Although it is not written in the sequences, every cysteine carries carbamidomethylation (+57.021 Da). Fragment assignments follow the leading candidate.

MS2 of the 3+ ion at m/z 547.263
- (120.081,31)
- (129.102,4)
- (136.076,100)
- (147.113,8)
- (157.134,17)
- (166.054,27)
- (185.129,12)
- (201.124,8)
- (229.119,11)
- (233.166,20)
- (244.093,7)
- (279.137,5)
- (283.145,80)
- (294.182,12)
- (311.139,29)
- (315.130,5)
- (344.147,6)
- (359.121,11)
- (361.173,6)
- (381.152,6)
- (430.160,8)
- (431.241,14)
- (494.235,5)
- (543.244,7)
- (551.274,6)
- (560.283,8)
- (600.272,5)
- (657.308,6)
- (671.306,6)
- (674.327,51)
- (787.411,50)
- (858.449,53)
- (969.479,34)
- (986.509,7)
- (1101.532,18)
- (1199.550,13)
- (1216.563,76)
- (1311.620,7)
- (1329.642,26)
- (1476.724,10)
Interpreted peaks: 120.081 = F immonium, 129.102 = y1-H2O, 136.076 = Y immonium, 147.113 = y1, 157.134 = int. AL-CO, 185.129 = int. AL, 201.124 = int. ID-CO, 229.119 = int. ID, 244.093 = int. DQ, 283.145 = a2, 294.182 = y2, 311.139 = b2, 315.130 = int. DQA, 344.147 = int. IDD, 359.121 = int. DDQ, 381.152 = int. NEH, 430.160 = int. DDQA, 431.241 = y3, 494.235 = int. LNEH, 551.274 = y9++, 560.283 = y4, 600.272 = y10-NH3++, 674.327 = y5, 787.411 = y6, 858.449 = y7, 969.479 = y8-NH3, 986.509 = y8, 1101.532 = y9, 1216.563 = y10, 1329.642 = y11, 1476.724 = y12
Candidate peptides:
- YFIDDQALNEHFK (prob. 99%)
Calculated mass: 1638.7678 Da; Source protein: Zinc finger protein 593 homolog (LOC113493920, A0A7E5VHF5); Location: 66-78; Taxon: Trichoplusia ni; Measured neutral mass: 1638.767 Da; Residues whose order the peaks leave open: none

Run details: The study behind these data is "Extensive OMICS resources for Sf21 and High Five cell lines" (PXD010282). The study covers Spodoptera frugiperda and Trichoplusia ni. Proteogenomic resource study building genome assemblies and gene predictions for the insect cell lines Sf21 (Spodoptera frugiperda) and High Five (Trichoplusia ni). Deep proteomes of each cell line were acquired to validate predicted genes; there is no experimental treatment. The sample: strain: High Five; material: cells; extract: tryptic peptides, high pH reversed-phase prefractionated; method: MaxQuant Andromeda peak list, HCD FTMS. The proteins underwent trypsin digestion. Multiply charged fragments may be listed at their singly charged m/z, since the data were charge-deconvoluted.